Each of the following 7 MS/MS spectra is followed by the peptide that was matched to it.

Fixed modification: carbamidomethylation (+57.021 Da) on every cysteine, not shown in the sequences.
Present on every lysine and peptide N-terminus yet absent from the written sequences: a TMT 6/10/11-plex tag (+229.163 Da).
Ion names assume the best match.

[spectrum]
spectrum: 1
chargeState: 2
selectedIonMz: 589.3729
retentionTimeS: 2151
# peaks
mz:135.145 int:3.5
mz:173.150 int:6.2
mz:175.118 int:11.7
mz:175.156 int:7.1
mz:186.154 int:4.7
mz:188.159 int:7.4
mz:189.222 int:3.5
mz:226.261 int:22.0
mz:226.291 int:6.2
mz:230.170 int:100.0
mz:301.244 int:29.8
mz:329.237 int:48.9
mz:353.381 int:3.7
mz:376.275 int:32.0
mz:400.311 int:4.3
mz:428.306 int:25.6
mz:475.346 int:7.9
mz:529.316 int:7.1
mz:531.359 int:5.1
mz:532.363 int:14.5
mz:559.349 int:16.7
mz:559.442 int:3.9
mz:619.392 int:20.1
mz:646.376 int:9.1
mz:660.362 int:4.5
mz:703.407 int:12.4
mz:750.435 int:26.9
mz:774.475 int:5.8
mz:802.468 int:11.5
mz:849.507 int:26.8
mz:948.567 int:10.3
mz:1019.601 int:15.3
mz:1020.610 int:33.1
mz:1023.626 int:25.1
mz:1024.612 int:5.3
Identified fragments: 376.275 [y1]; 475.346 [y2]; 532.363 [y3]; 619.392 [y4]; 750.435 [y5]; 849.507 [y6]; 329.237 [b1]; 428.306 [b2]; 559.349 [b3]; 646.376 [b4]; 703.407 [b5]; 802.468 [b6]; 301.244 [a1]; 400.311 [a2]; 531.359 [a3]; 774.475 [a6]; 230.170 [cleaved tag]
Top hit: VVMSGVK (high)
Calculated mass: 1176.7306 Da
Explained intensity: 69%
Backbone bonds with an ion: 6 of 6
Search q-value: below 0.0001
Source protein: Lysyl oxidase homolog 2 (LOXL2, Q9Y4K0)

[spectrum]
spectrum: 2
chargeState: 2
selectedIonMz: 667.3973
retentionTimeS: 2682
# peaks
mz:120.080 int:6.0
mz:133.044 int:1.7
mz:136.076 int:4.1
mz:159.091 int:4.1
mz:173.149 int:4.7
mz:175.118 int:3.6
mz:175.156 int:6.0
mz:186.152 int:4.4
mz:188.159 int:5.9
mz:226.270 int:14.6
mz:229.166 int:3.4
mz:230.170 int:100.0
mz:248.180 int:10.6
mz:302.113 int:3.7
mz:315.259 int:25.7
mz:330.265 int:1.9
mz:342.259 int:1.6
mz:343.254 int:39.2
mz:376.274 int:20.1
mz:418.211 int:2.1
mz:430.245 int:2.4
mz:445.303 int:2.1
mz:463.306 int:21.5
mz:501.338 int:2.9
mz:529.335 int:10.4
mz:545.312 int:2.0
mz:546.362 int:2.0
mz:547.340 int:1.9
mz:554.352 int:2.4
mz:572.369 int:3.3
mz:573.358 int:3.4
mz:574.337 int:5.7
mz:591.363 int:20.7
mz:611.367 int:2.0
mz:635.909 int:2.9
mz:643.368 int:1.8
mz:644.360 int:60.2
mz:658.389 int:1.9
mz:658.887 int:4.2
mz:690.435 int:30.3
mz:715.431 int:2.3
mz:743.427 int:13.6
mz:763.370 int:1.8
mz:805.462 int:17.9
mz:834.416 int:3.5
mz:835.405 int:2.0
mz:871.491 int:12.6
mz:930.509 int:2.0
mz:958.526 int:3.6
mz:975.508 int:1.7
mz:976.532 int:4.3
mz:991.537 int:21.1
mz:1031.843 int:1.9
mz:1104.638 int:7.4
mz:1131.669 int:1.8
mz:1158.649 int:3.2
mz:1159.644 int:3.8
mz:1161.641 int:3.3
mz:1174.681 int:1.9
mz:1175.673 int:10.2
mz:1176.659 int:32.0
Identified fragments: 376.274 [y1]; 463.306 [y2]; 591.363 [y3]; 690.435 [y4]; 805.462 [y5]; 991.537 [y6]; 343.254 [b1]; 529.335 [b2]; 644.360 [b3]; 743.427 [b4]; 871.491 [b5]; 958.526 [b6]; 445.303 [y2-H2O]; 573.358 [y3-H2O]; 574.337 [y3-NH3]; 315.259 [a1]; 501.338 [a2]; 715.431 [a4]; 658.389 [precursor-H2O^2]; 658.887 [precursor-NH3^2]; 302.113 [internal WD]; 159.091 [immonium W]; 230.170 [cleaved tag]
Top hit: LWDVQSK (high)
Calculated mass: 1332.7807 Da
Explained intensity: 71%
Backbone bonds with an ion: 6 of 6
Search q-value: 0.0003
Source protein: WD repeat-containing protein 18 (WDR18, Q9BV38)

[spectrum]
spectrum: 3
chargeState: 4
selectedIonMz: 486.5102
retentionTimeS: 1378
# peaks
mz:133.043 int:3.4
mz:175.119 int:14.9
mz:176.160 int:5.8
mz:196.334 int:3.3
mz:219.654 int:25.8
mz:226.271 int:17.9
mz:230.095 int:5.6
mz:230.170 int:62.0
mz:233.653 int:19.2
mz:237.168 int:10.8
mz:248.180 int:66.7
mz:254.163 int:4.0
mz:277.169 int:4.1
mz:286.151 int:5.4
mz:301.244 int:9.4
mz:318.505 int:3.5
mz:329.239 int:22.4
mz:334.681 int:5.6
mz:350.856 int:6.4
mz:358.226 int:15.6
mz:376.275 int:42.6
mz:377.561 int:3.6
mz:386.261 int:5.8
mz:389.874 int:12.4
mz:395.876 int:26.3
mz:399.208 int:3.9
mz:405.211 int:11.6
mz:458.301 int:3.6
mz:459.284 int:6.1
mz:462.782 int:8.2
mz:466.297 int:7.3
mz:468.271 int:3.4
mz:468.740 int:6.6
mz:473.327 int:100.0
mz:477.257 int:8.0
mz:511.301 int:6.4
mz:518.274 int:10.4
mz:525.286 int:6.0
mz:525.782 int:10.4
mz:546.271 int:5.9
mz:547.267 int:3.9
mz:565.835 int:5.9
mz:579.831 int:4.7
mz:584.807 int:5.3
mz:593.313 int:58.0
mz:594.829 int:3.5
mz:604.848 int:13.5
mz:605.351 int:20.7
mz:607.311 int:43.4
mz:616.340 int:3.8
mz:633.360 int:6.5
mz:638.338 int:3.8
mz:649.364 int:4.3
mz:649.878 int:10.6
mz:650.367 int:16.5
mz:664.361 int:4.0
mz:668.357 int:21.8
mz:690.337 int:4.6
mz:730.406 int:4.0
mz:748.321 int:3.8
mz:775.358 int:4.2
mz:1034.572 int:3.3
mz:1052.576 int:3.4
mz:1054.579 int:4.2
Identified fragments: 376.275 [y1]; 473.327 [y2]; 237.168 [y2^2]; 633.360 [y3]; 730.406 [y4]; 638.338 [y8^2]; 329.239 [b1]; 466.297 [b2]; 233.653 [b2^2]; 277.169 [b3^2]; 668.357 [b4]; 334.681 [b4^2]; 399.208 [b5^2]; 477.257 [b6^2]; 318.505 [b6^3]; 525.782 [b7^2]; 350.856 [b7^3]; 607.311 [b8^2]; 405.211 [b8^3]; 468.740 [b6-NH3^2]; 301.244 [a1]; 254.163 [internal RP]; 286.151 [internal ER]; 546.271 [internal ERPY]; 133.043 [immonium C(cam)]; 230.170 [cleaved tag]
Top hit: VHSDERPYPCPK (high)
Calculated mass: 1942.0137 Da
Explained intensity: 50%
Backbone bonds with an ion: 11 of 11
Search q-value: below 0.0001
Source protein: Transcription factor E4F1 (E4F1, Q66K89)

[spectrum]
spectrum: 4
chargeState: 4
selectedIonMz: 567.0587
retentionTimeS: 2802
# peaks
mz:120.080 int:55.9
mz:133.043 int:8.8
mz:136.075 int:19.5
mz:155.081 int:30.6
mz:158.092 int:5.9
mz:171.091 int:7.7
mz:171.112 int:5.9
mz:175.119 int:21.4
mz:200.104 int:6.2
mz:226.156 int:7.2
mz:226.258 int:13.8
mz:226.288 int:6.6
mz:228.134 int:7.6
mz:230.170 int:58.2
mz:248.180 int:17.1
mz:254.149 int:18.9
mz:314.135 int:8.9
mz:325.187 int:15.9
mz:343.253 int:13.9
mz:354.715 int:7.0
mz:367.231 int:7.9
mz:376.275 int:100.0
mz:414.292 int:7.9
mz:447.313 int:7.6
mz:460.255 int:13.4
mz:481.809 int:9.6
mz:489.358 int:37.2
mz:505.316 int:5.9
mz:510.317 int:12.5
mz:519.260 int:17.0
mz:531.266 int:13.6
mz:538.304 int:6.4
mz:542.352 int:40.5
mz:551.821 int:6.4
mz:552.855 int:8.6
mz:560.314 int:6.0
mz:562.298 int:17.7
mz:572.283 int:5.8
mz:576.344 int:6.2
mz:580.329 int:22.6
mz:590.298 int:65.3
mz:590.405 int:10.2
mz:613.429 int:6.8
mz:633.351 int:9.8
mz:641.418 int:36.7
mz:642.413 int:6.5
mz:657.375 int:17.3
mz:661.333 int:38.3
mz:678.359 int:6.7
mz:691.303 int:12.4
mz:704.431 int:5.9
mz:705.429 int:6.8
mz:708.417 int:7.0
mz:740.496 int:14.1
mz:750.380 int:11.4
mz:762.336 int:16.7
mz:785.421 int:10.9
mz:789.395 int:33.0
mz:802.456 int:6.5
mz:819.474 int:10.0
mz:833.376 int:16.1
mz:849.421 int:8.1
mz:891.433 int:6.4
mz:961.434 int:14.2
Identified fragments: 376.275 [y1]; 489.358 [y2]; 590.405 [y3]; 819.474 [y5]; 519.260 [b3]; 590.298 [b4]; 661.333 [b5]; 789.395 [b6]; 802.456 [y5-NH3]; 572.283 [b4-H2O]; 562.298 [a4]; 228.134 [internal GVA]; 254.149 [internal PGV]; 325.187 [internal PGVA]; 120.080 [immonium F]; 230.170 [cleaved tag]
Top hit: DSSAAQPGVAFSVDNTIK (fairly high)
Calculated mass: 2264.2054 Da
Explained intensity: 47%
Backbone bonds with an ion: 8 of 17
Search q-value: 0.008
Source protein: Leucine-rich repeat protein SHOC-2 (SHOC2, Q9UQ13)

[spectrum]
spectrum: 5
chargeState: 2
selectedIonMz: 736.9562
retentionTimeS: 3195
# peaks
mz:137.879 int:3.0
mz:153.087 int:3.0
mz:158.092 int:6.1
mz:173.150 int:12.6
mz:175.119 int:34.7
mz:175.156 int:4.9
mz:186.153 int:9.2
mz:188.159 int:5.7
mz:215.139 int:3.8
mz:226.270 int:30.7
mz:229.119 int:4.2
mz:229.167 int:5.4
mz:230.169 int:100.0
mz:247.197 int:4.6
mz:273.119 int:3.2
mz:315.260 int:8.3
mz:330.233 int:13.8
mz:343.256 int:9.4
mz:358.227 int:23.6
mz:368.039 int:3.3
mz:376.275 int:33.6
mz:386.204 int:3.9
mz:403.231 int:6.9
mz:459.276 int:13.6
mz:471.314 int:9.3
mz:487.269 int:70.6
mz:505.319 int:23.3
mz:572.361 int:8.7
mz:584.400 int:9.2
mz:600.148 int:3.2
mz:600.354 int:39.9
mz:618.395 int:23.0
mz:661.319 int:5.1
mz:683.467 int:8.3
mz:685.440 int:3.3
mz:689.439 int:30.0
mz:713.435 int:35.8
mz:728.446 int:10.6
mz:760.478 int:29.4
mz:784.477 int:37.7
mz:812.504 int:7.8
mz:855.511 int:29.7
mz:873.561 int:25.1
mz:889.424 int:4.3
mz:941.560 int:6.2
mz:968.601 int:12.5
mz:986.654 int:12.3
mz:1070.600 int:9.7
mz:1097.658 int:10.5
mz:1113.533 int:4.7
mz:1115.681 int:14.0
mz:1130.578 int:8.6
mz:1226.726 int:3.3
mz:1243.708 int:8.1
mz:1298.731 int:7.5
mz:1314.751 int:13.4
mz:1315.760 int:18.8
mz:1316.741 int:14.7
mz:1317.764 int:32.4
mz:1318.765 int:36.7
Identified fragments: 376.275 [y1]; 505.319 [y2]; 618.395 [y3]; 689.439 [y4]; 760.478 [y5]; 873.561 [y6]; 986.654 [y7]; 1115.681 [y8]; 358.227 [b1]; 487.269 [b2]; 600.354 [b3]; 713.435 [b4]; 784.477 [b5]; 855.511 [b6]; 968.601 [b7]; 1097.658 [b8]; 330.233 [a1]; 459.276 [a2]; 572.361 [a3]; 685.440 [a4]; 728.446 [precursor-NH3^2]; 230.169 [cleaved tag]
Top hit: QEILAALEK (high)
Calculated mass: 1471.9016 Da
Explained intensity: 62%
Backbone bonds with an ion: 8 of 8
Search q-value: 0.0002
Source protein: Prosaposin (PSAP, P07602)

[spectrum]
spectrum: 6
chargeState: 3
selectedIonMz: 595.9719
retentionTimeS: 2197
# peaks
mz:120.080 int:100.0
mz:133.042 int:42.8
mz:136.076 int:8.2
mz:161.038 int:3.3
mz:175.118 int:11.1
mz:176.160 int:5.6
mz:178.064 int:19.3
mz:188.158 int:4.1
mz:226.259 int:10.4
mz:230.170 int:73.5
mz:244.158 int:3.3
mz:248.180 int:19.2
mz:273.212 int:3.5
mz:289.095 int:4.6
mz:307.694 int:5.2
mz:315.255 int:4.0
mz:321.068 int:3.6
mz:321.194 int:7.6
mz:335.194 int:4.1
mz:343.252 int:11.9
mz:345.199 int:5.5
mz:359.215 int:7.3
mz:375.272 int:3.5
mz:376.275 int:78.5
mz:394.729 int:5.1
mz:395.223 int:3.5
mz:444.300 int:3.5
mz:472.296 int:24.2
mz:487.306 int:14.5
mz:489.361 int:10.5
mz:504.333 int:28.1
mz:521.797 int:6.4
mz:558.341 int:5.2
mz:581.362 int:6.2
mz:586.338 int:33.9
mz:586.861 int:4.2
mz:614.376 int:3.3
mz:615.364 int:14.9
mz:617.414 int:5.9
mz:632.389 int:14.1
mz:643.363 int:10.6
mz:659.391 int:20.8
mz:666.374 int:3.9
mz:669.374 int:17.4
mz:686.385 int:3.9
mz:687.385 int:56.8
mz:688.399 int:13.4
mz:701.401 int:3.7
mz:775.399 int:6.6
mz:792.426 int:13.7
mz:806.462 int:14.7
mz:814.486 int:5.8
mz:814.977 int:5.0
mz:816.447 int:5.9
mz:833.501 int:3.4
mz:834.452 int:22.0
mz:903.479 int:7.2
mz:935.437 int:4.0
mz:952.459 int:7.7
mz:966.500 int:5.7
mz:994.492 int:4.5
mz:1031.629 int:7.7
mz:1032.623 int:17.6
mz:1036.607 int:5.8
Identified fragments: 376.275 [y1]; 504.333 [y2]; 632.389 [y3]; 792.426 [y4]; 952.459 [y5]; 343.252 [b1]; 472.296 [b2]; 586.338 [b3]; 687.385 [b4]; 834.452 [b5]; 994.492 [b6]; 487.306 [y2-NH3]; 244.158 [y2-NH3^2]; 614.376 [y3-H2O]; 615.364 [y3-NH3]; 775.399 [y4-NH3]; 669.374 [b4-H2O]; 816.447 [b5-H2O]; 315.255 [a1]; 444.300 [a2]; 558.341 [a3]; 659.391 [a4]; 806.462 [a5]; 289.095 [internal CQ]; 321.068 [internal CC]; 120.080 [immonium F]; 133.042 [immonium C(cam)]; 230.170 [cleaved tag]
Top hit: LENTFCCQQK (high)
Calculated mass: 1784.8955 Da
Explained intensity: 71%
Backbone bonds with an ion: 9 of 9
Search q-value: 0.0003
Source protein: Protein diaphanous homolog 3 (DIAPH3, Q9NSV4)

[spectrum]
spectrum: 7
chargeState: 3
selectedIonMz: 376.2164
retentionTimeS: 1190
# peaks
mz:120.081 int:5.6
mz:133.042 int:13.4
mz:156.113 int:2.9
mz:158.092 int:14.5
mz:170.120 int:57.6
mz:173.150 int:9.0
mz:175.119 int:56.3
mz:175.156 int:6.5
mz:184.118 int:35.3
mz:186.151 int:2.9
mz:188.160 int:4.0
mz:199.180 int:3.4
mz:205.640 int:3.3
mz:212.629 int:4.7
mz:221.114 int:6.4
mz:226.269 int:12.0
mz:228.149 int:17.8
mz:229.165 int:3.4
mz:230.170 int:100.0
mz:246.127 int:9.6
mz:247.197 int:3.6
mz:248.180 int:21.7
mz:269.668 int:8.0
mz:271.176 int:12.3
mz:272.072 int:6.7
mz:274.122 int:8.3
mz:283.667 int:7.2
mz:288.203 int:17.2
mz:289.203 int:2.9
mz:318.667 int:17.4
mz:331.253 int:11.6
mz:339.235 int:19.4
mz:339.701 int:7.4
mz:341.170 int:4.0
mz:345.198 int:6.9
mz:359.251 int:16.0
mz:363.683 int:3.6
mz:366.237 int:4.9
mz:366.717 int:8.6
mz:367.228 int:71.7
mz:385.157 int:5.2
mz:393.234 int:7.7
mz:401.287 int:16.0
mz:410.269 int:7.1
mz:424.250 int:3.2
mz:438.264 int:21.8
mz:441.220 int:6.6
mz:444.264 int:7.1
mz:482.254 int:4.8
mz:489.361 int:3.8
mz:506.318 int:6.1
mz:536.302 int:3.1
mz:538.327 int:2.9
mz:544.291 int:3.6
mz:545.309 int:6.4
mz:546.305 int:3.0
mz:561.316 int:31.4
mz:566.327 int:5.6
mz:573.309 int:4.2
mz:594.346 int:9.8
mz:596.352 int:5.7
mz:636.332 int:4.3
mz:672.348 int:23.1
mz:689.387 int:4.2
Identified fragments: 175.119 [y1]; 288.203 [y2]; 401.287 [y3]; 561.316 [y4]; 689.387 [y5]; 345.198 [y5^2]; 367.228 [b1]; 184.118 [b1^2]; 438.264 [b2]; 566.327 [b3]; 283.667 [b3^2]; 363.683 [b4^2]; 158.092 [y1-NH3]; 271.176 [y2-NH3]; 544.291 [y4-NH3]; 672.348 [y5-NH3]; 339.235 [a1]; 410.269 [a2]; 538.327 [a3]; 246.127 [internal CL-CO]; 274.122 [internal CL]; 133.042 [immonium C(cam)]; 230.170 [cleaved tag]
Top hit: HAQCLLR (high)
Calculated mass: 1125.6280 Da
Explained intensity: 60%
Backbone bonds with an ion: 6 of 6
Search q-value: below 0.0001
Source protein: Dual E2 ubiquitin-conjugating enzyme/E3 ubiquitin-protein ligase BIRC6 (BIRC6, Q9NR09)

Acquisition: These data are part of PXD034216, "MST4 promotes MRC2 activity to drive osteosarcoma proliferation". The sample was taken from Homo sapiens. Sample details: strain: SaOS-2; material: osteosarcoma cells; tmt mix: MST4 overexpression and empty vector control, three replicates each. Enzymatic digestion was performed using trypsin. The instrument in this experiment was Orbitrap Fusion; ions were fragmented by HCD.